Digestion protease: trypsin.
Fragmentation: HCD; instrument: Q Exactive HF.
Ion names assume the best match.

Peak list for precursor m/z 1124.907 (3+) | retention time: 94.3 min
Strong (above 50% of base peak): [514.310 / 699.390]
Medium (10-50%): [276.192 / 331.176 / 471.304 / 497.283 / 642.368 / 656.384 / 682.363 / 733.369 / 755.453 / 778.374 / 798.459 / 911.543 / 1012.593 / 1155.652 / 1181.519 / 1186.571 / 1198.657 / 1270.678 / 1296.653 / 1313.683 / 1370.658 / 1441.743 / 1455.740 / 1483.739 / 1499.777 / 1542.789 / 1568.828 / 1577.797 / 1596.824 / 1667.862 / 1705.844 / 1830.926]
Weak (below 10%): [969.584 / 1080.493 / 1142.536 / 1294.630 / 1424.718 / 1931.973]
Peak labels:
ion	m/z
y4	514.310
y5 +Q	642.368
y6 +G	699.390
y7 +V	798.459
y8 +L	911.543
y9 +T	1012.593
y11 +GE	1198.657
y12 +D	1313.683
y13 +Q	1441.743
y14 +T	1542.789
y15 +Y	1705.844
b11	1186.571
b13 +PS	1370.658
b14 +I	1483.739
b15 +I	1596.824
b16 +A	1667.862
b17 +Y	1830.926
b18 +T	1931.973
y4-NH3	497.283
y6-NH3	682.363
y12-NH3	1296.653
y13-NH3	1424.718
b14-H2O^2	733.369
a14	1455.740
a15	1568.828
Proposed peptides:
1. VLENAEGDRTTPSIIAYTQDGETLVGQPAK[Carbamyl]R (90%)
Mods: carbamylation on K30
Matched intensity: 76%
Backbone bonds with an ion: 15 of 30
Order not shown by the fragments: V1-T11, P12-S13, G21-E22, P28-R31